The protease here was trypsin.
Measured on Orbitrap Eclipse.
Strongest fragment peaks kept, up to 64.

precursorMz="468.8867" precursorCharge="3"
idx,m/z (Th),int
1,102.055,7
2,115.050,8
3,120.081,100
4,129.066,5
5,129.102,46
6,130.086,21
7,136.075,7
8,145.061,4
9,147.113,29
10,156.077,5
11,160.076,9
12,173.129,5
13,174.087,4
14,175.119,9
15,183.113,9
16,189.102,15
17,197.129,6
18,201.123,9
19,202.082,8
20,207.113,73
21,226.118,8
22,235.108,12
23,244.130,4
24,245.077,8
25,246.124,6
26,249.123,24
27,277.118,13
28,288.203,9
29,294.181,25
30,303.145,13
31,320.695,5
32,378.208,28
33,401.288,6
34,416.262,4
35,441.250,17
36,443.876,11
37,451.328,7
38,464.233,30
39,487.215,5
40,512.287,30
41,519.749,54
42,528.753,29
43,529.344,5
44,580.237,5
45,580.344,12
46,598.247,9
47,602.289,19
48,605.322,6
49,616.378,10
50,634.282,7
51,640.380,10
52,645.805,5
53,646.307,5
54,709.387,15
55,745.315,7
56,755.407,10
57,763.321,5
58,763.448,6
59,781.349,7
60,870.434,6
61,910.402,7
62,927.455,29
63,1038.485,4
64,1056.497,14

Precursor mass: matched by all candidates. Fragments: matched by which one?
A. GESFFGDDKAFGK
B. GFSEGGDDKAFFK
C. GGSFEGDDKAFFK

Candidate C.

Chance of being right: 0.99
Peaks accounted for:
120.08  F immonium
207.11  int(SF-CO)
519.75  y(9)-H2O(2+)
129.10  y(1)-H2O
464.23  y(8)(2+)
512.29  y(4)
927.46  y(8)
147.11  y(1)
528.75  y(9)(2+)
378.21  y(6)(2+)
294.18  y(2)
249.12  int(FE-CO)
130.09  y(1)-NH3
602.29  y(10)(2+)
441.25  y(3)
1056.50  y(9)
277.12  int(FE)
235.11  int(SF)
640.38  y(5)
755.41  y(6)
115.05  b(2)
202.08  b(3)
102.06  E immonium
870.43  y(7)
646.31  y(11)(2+) iso1
645.81  y(11)(2+)
320.70  y(5)(2+)
1038.49  y(9)-H2O
145.06  int(GS)
244.13  int(DK)
174.09  a(3)